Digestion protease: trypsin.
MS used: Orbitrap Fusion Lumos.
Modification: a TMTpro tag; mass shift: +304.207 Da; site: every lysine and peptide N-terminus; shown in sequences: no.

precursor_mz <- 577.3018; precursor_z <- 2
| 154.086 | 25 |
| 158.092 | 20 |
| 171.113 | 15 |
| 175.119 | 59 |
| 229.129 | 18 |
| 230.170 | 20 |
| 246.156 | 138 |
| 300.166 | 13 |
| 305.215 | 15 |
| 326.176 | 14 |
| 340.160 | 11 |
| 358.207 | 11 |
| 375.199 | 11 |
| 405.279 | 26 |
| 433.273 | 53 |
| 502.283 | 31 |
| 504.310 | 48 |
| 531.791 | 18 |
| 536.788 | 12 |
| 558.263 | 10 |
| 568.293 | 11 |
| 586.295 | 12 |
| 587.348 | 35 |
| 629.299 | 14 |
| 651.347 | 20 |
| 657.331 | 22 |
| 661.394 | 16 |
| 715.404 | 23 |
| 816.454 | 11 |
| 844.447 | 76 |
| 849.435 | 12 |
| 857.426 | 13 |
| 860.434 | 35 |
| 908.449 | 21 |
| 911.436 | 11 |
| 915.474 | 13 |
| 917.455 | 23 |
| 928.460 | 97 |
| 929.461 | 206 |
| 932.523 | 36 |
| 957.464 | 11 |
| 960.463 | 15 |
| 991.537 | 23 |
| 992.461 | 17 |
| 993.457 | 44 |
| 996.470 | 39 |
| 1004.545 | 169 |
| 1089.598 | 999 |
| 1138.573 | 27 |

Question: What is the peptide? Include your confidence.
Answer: QAM(+15.99)QEAR (confidence 99%)

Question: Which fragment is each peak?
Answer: y1 = 175.119, y2 = 246.156, y3 = 375.199, b1 = 433.273, b2 = 504.310, b3 = 651.347, b5 = 908.449, y1-17 = 158.092, y2-17 = 229.129, y5-64 = 586.295, y6-64 = 657.331, b3-64 = 587.348, b4-64 = 715.404, b5-64 = 844.447, a1 = 405.279, p-18(2+) = 568.293, tag ion = 305.215

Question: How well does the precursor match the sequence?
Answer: The calculated m/z comes out at 577.3014, for an error of +0.7 ppm.

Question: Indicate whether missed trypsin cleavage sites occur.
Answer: There are none.

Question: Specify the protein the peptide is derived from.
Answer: Single-pass membrane and coiled-coil domain-containing protein 4 (Smco4, Q9JIS3), residues 21 to 27.

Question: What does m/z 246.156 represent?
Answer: The annotation at m/z 246.156 is y2, which stands for the last 2 residues (AR), charge 1+.